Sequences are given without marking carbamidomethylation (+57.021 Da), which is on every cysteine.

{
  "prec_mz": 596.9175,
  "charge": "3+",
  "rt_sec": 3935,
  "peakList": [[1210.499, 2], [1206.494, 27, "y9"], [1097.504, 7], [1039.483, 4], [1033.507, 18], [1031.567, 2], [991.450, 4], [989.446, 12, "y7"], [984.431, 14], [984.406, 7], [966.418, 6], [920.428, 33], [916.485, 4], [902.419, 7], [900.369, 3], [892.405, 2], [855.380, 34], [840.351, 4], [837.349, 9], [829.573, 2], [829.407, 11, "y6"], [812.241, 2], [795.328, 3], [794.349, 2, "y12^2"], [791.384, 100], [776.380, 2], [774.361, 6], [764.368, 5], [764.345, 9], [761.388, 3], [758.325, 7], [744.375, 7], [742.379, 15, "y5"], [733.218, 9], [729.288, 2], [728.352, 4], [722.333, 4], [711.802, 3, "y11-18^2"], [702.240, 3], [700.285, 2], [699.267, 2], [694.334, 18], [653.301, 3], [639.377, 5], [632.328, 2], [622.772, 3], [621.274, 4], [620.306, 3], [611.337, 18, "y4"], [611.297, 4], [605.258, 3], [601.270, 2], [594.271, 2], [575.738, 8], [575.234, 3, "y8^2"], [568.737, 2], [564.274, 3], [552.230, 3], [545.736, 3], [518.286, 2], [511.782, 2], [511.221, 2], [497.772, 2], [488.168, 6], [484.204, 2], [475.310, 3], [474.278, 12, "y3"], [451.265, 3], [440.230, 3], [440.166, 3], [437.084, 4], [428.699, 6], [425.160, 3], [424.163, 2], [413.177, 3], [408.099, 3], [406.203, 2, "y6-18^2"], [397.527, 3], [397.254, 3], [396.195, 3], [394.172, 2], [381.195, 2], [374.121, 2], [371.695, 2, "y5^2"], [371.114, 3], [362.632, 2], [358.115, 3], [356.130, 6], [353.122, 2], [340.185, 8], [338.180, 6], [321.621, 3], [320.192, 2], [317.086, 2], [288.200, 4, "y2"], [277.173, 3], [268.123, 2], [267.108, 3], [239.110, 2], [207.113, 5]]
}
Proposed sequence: GSGFSFGCCSMHWIR
Estimated confidence: high, 99%
Next best: n/a
Modifications: only the fixed ones | Chemical formula: C77H109N23O21S3 | Error: -1.3 ppm | Explained intensity: 18% | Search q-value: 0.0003 | Precursor neutral mass: 1787.731 Da

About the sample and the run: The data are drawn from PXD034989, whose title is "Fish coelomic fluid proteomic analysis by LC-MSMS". The digestion used trypsin. For these measurements the instrument was timsTOF Pro.